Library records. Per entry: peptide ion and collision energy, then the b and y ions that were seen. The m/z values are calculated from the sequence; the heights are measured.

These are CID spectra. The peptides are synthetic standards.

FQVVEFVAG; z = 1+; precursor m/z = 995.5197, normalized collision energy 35
(920.488 100) (b8); (849.451 76) (b7); (750.382 21) (b6); (603.314 4) (b5); (621.324 3) (y6);
(474.271 2) (b4); (522.256 2) (y5); (720.393 2) (y7); (848.451 2) (y8)

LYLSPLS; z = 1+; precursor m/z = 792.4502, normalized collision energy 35
(316.187 100) (y3); (687.408 72) (b6); (403.219 45) (y4); (477.271 34) (b4); (516.303 18) (y5);
(574.324 14) (b5); (277.155 6) (b2); (390.239 4) (b3); (679.366 3) (y6)

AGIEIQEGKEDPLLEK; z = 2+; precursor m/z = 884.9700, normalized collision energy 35
(1170.564 100) (b11); (599.376 92) (y5); (798.399 46) (b8); (926.494 36) (b9); (1028.562 23) (y9);
(843.446 19) (y7); (849.451 18) (y15^2+); (1055.537 18) (b10); (820.941 14) (y14^2+); (1285.663 13) (y11);
(699.877 12) (y12^2+); (1157.605 12) (y10); (714.403 10) (y6); (371.193 8) (b4); (612.335 8) (b6);
(741.378 8) (b7); (811.917 8) (b15^2+); (1622.827 8) (b15); (389.239 6) (y3); (1380.701 6) (b13);
(1493.785 6) (b14); (484.277 5) (b5); (579.306 5) (y10^2+); (690.854 5) (b13^2+); (764.399 5) (y13^2+);
(971.541 5) (y8); (528.272 4) (b10^2+); (585.786 4) (b11^2+); (634.312 4) (b12^2+); (1267.616 4) (b12);
(1398.747 4) (y12); (276.155 3) (y2); (486.274 3) (y8^2+); (514.785 3) (y9^2+); (643.335 3) (y11^2+);
(747.396 3) (b14^2+); (502.324 1) (y4)

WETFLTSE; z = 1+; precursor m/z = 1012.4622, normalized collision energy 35
(865.409 100) (b7); (778.377 80) (b6); (677.329 47) (b5); (697.340 33) (y6); (596.293 18) (y5);
(826.383 8) (y7); (417.177 3) (b3); (449.224 2) (y4); (564.245 2) (b4)

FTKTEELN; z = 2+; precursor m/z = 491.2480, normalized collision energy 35
(849.435 100) (b7); (733.373 53) (y6); (736.351 23) (b6); (249.123 22) (b2); (246.145 12) (y2);
(425.221 11) (b7^2+); (607.309 11) (b5); (605.278 8) (y5); (834.420 8) (y7); (375.187 7) (y3);
(377.218 7) (b3); (368.679 4) (b6^2+); (478.266 4) (b4); (504.230 3) (y4); (417.714 2) (y7^2+);
(304.158 1) (b5^2+)

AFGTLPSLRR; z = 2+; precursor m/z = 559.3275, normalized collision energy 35
(628.389 100) (y5); (472.272 56) (b9^2+); (943.536 54) (b9); (314.698 47) (y5^2+); (450.275 44) (y8^2+);
(523.809 34) (y9^2+); (175.119 27) (y1); (444.304 27) (y3); (531.336 24) (y4); (371.240 22) (y6^2+);
(377.182 20) (b4); (219.113 19) (b2); (899.542 14) (y8); (741.473 12) (y6); (276.134 10) (b3);
(421.764 10) (y7^2+); (490.266 8) (b5); (331.220 7) (y2); (587.319 3) (b6); (842.521 3) (y7)